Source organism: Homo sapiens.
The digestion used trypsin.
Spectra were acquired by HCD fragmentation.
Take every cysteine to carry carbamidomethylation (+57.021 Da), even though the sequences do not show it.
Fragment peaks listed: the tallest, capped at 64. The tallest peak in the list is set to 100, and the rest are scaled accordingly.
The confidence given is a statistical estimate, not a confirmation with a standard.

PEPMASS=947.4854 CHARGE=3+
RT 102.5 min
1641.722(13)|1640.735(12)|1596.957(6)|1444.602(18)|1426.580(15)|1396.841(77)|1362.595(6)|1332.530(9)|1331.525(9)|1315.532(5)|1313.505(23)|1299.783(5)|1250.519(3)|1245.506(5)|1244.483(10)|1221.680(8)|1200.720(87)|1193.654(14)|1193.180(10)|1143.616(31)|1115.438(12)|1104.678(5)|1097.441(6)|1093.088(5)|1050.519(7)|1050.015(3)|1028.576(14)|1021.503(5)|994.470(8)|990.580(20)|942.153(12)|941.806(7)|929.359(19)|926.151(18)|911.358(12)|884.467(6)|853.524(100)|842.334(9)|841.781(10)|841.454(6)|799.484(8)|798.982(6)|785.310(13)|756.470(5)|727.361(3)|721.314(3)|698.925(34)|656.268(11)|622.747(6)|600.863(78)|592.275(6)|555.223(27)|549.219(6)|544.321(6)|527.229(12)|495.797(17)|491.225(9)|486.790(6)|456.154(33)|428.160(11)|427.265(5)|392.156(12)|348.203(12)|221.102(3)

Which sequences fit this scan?
[+42.0106]-M[+15.9949]EHVTEGSWESLPVPLHPQVLGALR, 0.99

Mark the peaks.
756.47 y7; 853.52 y8; 427.27 y8^2; 990.58 y9; 495.80 y9^2; 1200.72 y11; 600.86 y11^2; 1299.78 y12; 1396.84 y13; 698.93 y13^2; 1596.96 y15; 798.98 y15^2; 1028.58 y19^2; 1093.09 y20^2; 1143.62 y21^2; 841.45 y23^3; 884.47 y24^3; 456.15 b3; 555.22 b4; 656.27 b5; 785.31 b6; 842.33 b7; 929.36 b8; 1115.44 b9; 1244.48 b10; 622.75 b10^2; 1331.53 b11; 1444.60 b12; 1640.74 b14; 994.47 b17^2; 392.16 b3-CH4SO; 491.23 b4-CH4SO; 592.28 b5-CH4SO; 721.31 b6-CH4SO; 911.36 b8-H2O; 1097.44 b9-H2O; 549.22 b9-H2O^2; 1313.51 b11-H2O; 1426.58 b12-H2O; 428.16 a3; 527.23 a4; 926.15 precursor-CH4SO^3; 941.81 precursor-NH3^3; 348.20 int. PLH; 544.32 int. PVPLH; 799.48 y15^2 13C; 841.78 y23^3 13C; 1332.53 b11 13C